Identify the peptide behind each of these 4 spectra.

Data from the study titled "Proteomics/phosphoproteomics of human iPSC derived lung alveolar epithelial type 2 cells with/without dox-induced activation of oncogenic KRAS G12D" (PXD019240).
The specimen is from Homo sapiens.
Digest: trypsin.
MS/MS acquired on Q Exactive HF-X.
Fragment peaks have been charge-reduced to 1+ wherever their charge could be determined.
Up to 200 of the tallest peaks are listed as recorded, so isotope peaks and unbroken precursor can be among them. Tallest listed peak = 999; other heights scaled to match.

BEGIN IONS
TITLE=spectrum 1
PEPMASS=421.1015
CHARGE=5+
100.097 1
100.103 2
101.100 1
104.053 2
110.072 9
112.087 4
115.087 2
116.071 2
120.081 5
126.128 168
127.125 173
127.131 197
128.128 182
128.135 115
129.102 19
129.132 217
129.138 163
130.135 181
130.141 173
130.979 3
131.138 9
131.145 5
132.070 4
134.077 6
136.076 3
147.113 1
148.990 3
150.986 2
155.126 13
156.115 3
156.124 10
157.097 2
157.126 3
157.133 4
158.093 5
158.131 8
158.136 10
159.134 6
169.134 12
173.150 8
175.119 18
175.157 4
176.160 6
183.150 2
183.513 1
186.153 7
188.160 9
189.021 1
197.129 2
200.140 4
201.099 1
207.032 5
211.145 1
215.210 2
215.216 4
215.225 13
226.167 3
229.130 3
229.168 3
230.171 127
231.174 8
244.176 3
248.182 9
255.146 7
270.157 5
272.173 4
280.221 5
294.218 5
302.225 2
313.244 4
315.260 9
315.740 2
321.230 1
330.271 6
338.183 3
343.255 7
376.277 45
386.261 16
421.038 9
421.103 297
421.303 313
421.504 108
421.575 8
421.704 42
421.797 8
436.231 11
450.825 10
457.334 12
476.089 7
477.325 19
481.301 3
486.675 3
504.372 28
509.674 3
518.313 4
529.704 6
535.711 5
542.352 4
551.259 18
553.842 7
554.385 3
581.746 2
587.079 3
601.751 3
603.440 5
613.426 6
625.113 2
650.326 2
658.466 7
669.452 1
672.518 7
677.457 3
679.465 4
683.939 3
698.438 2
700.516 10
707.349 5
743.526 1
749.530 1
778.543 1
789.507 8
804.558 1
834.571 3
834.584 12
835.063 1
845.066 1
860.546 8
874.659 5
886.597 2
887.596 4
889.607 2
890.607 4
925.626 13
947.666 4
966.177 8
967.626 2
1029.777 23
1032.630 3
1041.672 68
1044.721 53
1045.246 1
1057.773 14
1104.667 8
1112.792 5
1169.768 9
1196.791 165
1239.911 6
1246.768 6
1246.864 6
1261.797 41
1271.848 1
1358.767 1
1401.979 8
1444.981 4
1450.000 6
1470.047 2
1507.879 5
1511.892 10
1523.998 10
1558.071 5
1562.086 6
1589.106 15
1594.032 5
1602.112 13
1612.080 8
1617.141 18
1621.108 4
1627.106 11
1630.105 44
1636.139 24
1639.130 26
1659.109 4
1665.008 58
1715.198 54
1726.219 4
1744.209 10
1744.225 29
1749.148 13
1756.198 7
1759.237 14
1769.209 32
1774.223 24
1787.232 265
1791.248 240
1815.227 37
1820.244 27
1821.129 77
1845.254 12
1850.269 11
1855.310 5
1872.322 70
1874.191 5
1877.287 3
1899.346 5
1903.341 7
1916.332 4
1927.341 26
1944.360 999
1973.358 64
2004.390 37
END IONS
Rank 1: [+229.1629]-IK[+229.1629]K[+229.1629]PIK[+229.1629]TK[+229.1629]
Assignment confidence: high
Modified residues: a TMT 6/10/11-plex tag on the N-terminus, a TMT 6/10/11-plex tag on K2, a TMT 6/10/11-plex tag on K3, a TMT 6/10/11-plex tag on K6 and a TMT 6/10/11-plex tag on K8 | Formula: C85[13C]20H186N17[15N]5O20 | Calculated mass: 2100.4736 Da | Matched intensity: 46% | Residues whose order the peaks leave open: none
Interpreted peaks: 376.28 = y1, 477.33 = y2, 834.58 = y3, 947.67 = y4, 1044.72 = y5, 1401.98 = y6, 1759.24 = y7, 587.08 = y7+++, 343.26 = b1, 700.52 = b2, 1057.77 = b3, 1726.22 = b7, 315.26 = a1, 672.52 = a2, 1029.78 = a3, 421.10 = precursor^5, 230.17 = cleaved tag, 126.13 = reporter, 127.13 = reporter, 127.13 = reporter, 128.13 = reporter, 128.14 = reporter, 129.13 = reporter, 129.14 = reporter, 130.14 = reporter, 130.14 = reporter, 131.14 = reporter, 131.15 = reporter, 231.17 = cleaved tag 13C, 421.30 = precursor^5 13C, 421.50 = precursor^5 13C2, 421.70 = precursor^5 13C3

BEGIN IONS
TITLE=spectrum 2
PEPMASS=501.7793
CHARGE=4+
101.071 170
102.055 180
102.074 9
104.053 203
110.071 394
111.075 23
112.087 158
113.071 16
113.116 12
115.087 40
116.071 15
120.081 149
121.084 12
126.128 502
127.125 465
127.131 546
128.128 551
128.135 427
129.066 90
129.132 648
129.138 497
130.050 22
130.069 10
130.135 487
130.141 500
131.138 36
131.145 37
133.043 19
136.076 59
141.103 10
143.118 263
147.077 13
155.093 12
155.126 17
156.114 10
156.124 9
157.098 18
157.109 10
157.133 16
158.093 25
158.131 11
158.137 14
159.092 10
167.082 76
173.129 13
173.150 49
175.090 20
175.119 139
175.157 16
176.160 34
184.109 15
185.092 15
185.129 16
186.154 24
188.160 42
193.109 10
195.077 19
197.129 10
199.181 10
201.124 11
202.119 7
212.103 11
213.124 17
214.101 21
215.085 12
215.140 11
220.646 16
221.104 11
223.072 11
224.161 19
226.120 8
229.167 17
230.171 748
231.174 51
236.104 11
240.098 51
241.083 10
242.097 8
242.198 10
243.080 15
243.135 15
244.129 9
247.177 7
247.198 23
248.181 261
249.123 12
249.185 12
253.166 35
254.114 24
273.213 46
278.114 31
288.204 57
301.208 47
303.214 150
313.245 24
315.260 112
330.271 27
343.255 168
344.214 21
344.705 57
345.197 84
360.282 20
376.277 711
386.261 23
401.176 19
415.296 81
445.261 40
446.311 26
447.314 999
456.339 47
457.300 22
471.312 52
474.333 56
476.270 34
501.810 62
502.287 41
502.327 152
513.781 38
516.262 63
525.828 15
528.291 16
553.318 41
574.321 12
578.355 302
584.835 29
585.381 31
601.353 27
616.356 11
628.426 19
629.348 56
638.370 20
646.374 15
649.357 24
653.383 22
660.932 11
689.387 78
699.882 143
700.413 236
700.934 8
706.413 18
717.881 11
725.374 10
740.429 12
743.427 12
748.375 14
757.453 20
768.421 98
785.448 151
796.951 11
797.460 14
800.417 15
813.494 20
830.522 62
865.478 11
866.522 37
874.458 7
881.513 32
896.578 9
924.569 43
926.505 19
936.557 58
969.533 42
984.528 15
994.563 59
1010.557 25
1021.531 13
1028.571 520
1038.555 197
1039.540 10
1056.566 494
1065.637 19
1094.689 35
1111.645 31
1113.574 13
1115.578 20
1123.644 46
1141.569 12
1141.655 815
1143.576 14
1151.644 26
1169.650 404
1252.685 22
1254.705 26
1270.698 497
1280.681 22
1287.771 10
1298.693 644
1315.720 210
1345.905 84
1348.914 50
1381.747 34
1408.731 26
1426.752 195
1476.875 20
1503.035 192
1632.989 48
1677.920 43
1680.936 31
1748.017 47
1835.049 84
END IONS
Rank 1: [+229.1629]-DNGIRPSSLEQMAK[+229.1629]
Assignment confidence: very high
Modified residues: a TMT 6/10/11-plex tag on the N-terminus and a TMT 6/10/11-plex tag on K14 | Formula: C79[13C]8H148N22[15N]2O27S | Calculated mass: 2003.0876 Da | Matched intensity: 68% | Residues whose order the peaks leave open: N2-G3, P6-S7
Interpreted peaks: 376.28 = y1, 447.31 = y2, 224.16 = y2++, 578.36 = y3, 706.41 = y4, 345.20 = b1, 516.26 = b3, 629.35 = b4, 785.45 = b5, 969.53 = b7, 1056.57 = b8, 1169.65 = b9, 1298.69 = b10, 1426.75 = b11, 689.39 = y4-NH3, 768.42 = b5-NH3, 865.48 = b6-NH3, 476.27 = b7-H2O++, 1038.56 = b8-H2O, 1039.54 = b8-NH3, 1151.64 = b9-H2O, 1280.68 = b10-H2O, 1408.73 = b11-H2O, 601.35 = a4, 757.45 = a5, 1028.57 = a8, 1141.66 = a9, 1270.70 = a10, 101.07 = Q immonium, 102.06 = E immonium, 104.05 = M immonium, 112.09 = R-NH3 immonium, 230.17 = cleaved tag, 126.13 = reporter, 127.13 = reporter, 127.13 = reporter, 128.13 = reporter, 128.14 = reporter, 129.13 = reporter, 129.14 = reporter, 130.14 = reporter, 130.14 = reporter, 131.14 = reporter, 131.15 = reporter, 102.07 = Q immonium 13C, 231.17 = cleaved tag 13C

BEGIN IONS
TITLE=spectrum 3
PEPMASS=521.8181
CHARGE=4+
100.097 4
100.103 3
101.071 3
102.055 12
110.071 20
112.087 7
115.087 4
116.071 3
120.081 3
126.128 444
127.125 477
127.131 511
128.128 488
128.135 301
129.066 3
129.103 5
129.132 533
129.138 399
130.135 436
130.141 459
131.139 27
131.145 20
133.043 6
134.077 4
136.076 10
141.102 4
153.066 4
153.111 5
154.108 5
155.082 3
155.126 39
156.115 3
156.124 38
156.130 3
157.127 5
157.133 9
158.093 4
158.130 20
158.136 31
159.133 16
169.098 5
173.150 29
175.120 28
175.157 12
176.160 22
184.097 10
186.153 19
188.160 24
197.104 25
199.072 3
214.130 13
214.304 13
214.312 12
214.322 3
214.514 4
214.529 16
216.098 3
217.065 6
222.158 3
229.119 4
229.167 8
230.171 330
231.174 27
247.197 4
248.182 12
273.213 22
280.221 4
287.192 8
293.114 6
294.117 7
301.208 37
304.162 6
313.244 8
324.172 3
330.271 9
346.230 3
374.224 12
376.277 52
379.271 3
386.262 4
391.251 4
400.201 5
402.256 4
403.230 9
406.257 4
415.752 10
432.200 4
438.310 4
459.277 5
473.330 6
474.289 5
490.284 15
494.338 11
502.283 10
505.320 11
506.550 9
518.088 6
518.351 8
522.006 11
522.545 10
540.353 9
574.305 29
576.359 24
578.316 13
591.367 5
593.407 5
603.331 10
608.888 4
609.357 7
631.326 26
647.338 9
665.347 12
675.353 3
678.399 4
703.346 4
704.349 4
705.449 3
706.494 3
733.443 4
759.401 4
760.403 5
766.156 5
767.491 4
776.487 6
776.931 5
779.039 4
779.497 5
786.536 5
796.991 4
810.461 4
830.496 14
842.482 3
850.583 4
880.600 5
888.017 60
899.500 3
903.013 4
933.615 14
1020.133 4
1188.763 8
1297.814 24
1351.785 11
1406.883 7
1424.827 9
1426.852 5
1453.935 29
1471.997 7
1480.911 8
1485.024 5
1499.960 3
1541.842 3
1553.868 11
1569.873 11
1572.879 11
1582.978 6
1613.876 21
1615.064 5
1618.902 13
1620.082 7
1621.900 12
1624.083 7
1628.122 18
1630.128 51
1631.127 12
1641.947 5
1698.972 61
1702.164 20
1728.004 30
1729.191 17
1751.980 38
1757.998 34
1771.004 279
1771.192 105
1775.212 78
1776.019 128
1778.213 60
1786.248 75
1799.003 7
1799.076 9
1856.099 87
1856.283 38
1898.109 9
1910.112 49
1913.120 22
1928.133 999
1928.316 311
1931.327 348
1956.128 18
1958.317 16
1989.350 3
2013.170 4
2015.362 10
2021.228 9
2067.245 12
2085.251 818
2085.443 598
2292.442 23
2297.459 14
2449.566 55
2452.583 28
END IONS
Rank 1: [+229.1629]-GSQEYK[+229.1629]K[+229.1629]AEK[+229.1629]
Assignment confidence: high
Modified residues: a TMT 6/10/11-plex tag on the N-terminus, a TMT 6/10/11-plex tag on K6, a TMT 6/10/11-plex tag on K7 and a TMT 6/10/11-plex tag on K10 | Formula: C82[13C]16H162N18[15N]4O26 | Calculated mass: 2083.2449 Da | Matched intensity: 45% | Residues whose order the peaks leave open: Y5-K6
Interpreted peaks: 376.28 = y1, 505.32 = y2, 576.36 = y3, 933.62 = y4, 1453.94 = y6, 1582.98 = y7, 287.19 = b1, 374.22 = b2, 502.28 = b3, 631.33 = b4, 346.23 = a2, 474.29 = a3, 603.33 = a4, 101.07 = Q immonium, 102.06 = E immonium, 136.08 = Y immonium, 230.17 = cleaved tag, 126.13 = reporter, 127.13 = reporter, 127.13 = reporter, 128.13 = reporter, 128.14 = reporter, 129.13 = reporter, 129.14 = reporter, 130.14 = reporter, 130.14 = reporter, 131.14 = reporter, 131.15 = reporter, 231.17 = cleaved tag 13C

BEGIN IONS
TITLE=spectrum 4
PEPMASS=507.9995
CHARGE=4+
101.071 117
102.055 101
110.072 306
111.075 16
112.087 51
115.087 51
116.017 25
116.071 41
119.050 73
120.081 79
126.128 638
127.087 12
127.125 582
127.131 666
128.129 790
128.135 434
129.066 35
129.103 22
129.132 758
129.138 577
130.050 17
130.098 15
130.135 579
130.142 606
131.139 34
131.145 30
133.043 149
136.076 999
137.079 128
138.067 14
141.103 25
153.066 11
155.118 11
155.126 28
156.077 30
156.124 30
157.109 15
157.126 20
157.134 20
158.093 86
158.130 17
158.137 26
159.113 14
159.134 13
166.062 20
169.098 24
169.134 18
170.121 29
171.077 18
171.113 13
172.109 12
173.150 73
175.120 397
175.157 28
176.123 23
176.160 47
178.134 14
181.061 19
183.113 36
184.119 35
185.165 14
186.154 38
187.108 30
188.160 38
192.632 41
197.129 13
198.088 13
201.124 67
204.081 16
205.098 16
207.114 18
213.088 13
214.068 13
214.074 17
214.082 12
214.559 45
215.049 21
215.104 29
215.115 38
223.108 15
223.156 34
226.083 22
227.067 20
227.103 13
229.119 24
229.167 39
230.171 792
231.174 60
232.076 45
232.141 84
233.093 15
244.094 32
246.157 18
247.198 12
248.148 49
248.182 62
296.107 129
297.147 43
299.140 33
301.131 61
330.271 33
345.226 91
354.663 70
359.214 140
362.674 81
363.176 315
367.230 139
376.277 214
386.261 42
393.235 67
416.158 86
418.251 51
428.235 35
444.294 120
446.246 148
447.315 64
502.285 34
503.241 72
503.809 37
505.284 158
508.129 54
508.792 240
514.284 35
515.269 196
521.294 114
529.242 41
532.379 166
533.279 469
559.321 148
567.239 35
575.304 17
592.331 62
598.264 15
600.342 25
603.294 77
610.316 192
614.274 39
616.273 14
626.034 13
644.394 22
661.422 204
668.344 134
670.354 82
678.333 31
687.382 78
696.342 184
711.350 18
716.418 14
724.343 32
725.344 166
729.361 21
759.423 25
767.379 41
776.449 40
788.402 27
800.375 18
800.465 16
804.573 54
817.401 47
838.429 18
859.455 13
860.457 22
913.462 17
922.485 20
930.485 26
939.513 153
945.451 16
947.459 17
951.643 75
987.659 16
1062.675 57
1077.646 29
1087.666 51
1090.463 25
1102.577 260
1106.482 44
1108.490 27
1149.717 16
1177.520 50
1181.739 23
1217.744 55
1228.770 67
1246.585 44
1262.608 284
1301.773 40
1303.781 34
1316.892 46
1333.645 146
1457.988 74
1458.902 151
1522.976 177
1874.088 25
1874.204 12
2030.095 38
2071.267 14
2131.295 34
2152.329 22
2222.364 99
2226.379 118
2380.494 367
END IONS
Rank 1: [+229.1629]-ESSYAC[+57.0215]YYDEK[+229.1629]R
Assignment confidence: very high
Modified residues: a TMT 6/10/11-plex tag on the N-terminus, carbamidomethylation on C6 and a TMT 6/10/11-plex tag on K11 | Formula: C83[13C]8H135N19[15N]2O29S | Calculated mass: 2027.9664 Da | Matched intensity: 59% | Residues whose order the peaks leave open: none
Interpreted peaks: 175.12 = y1, 532.38 = y2, 661.42 = y3, 776.45 = y4, 939.51 = y5, 1102.58 = y6, 1262.61 = y7, 1333.65 = y8, 359.21 = b1, 446.25 = b2, 533.28 = b3, 696.34 = b4, 767.38 = b5, 157.11 = y1-H2O, 158.09 = y1-NH3, 644.39 = y3-NH3, 759.42 = y4-NH3, 922.49 = y5-NH3, 428.24 = b2-H2O, 515.27 = b3-H2O, 678.33 = b4-H2O, 418.25 = a2, 505.28 = a3, 668.34 = a4, 102.06 = E immonium, 112.09 = R-NH3 immonium, 133.04 = C(cam) immonium, 136.08 = Y immonium, 230.17 = cleaved tag, 126.13 = reporter, 127.13 = reporter, 127.13 = reporter, 128.13 = reporter, 128.14 = reporter, 129.13 = reporter, 129.14 = reporter, 130.14 = reporter, 130.14 = reporter, 131.14 = reporter, 131.15 = reporter, 137.08 = Y immonium 13C, 176.12 = y1 13C, 231.17 = cleaved tag 13C